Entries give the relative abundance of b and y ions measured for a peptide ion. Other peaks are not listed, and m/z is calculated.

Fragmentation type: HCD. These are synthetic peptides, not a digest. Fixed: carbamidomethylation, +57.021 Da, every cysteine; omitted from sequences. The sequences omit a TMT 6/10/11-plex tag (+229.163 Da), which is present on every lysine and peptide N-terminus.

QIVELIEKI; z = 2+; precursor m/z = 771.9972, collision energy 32
358.229	100	b1
471.313	77	b2
489.360	46	y2
570.381	43	b3
618.402	42	y3
699.424	57	b4
706.450	84	b8^2
731.486	35	y4
812.508	41	b5
844.570	38	y5
925.592	39	b6
973.613	44	y6
1054.635	28	b7
1072.682	51	y7
1185.766	42	y8

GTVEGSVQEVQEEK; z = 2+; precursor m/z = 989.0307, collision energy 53
287.192	65	b1
376.276	22	y1
388.239	100	b2
487.308	40	b3
505.318	8	y2
616.350	42	b4
634.361	3	y3
673.372	35	b5
760.404	30	b6
859.472	6	b7
987.531	3	b8

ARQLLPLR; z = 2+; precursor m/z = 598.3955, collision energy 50
175.119	100	y1
288.203	2	y2
301.207	11	b1
349.729	7	b4^2
385.256	12	y3
457.308	30	b2
498.340	4	y4
585.367	8	b3
698.451	8	b4
739.482	4	y6
811.535	3	b5